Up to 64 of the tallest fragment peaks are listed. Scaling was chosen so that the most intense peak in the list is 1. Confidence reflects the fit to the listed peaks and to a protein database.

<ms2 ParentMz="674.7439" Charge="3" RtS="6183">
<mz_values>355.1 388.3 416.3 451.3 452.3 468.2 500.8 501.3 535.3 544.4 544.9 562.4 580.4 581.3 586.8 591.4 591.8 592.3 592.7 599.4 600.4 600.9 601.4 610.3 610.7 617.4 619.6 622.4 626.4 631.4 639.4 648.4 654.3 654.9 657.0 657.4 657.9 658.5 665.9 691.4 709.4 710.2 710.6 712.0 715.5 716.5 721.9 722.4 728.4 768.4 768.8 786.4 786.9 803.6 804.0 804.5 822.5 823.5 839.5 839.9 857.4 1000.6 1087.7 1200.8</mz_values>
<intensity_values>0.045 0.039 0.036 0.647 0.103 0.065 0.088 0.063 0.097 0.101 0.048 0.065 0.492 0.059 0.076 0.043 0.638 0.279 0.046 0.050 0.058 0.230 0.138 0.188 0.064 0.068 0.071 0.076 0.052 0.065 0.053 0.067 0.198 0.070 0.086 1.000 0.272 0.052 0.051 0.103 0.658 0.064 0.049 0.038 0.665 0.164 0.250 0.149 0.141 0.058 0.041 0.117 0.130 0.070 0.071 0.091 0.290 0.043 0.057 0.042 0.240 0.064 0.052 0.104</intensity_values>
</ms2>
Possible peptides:
- [+304.2071]-LLAIPGMSLIEEK[+304.2071] (confidence 75%)
- [+304.2071]-ILAIPGMSLIEEK[+304.2071] (confidence 25%)
I/L variants: identical fragment masses.
Peak identities under the best match:
451.3  y1 +K[+304.2071]
580.4  y2 +E
709.4  y3 +E
822.5  y4 +I
654.3  y9²⁺
715.5  b4
1000.6  b7 +PGM
500.8  b7²⁺
1087.7  b8 +S
544.4  b8²⁺
1200.8  b9 +L
600.9  b9²⁺
657.4  b10²⁺ +I
721.9  b11²⁺ +E
786.9  b12²⁺ +E
562.4  y2-H2O
691.4  y3-H2O
804.5  y4-H2O
535.3  b8-H2O²⁺
591.8  b9-H2O²⁺
648.4  b10-H2O²⁺
452.3  y1 13C
581.3  y2 13C
716.5  b4 13C
823.5  y4 13C

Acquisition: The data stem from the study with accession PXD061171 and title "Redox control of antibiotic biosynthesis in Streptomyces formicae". Organism: Streptomyces formicae. Experimental condition: material: whole-cell biomass; medium: SFM agar; time: 5 days growth. The proteins were cleaved with trypsin. Acquisition details: instrument Orbitrap Eclipse, fragmentation CID. Low-resolution MS/MS; allow 0.5 m/z on fragment masses.